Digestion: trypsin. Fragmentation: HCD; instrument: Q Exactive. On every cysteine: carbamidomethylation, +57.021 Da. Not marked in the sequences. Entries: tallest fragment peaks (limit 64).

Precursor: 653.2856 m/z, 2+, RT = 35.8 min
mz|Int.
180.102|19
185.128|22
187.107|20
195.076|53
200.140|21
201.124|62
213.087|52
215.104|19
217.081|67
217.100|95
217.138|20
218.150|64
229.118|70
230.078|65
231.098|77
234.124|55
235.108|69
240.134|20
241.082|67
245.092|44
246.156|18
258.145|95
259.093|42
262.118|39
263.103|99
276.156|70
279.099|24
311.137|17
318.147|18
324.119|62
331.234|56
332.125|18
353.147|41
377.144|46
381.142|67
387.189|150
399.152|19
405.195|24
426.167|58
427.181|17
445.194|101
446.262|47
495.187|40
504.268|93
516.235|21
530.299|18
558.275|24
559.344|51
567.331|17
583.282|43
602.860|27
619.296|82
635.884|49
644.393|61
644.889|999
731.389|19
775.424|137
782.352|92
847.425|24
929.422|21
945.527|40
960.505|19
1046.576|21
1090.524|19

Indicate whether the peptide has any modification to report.
Modifications to report: none.

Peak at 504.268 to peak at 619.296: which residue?
With a residue mass of 115.027, aspartate (D) matches the gap of 115.028.

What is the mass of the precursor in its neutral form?
1304.557 Da = 2 × (m/z − 1.00728).

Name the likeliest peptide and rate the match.
* FDNFYDVEEK: 99%

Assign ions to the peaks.
235.108 a2 | 245.092 b2-18 | 258.145 y2-18 | 263.103 b2 | 276.156 y2 | 377.144 b3 | 387.189 y3-18 | 405.195 y3 | 426.167 int. FYD | 504.268 y4 | 619.296 y5 | 782.352 y6 | 929.422 y7